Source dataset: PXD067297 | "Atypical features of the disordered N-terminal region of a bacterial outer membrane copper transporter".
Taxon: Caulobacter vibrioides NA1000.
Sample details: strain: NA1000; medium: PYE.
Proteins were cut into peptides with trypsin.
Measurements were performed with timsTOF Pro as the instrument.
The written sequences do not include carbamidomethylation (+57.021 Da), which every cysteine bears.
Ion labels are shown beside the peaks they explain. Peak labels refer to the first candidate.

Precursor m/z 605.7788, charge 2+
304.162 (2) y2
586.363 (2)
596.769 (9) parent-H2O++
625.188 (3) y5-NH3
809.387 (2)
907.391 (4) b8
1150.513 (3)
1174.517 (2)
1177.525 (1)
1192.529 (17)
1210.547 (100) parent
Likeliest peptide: IRIEGNADER with a calcium ion in place of two protons (+37.947 Da) (unlocalised)
P(correct): 0.40
Other candidates: none of these (0.60)
Measured neutral mass: 1209.543 Da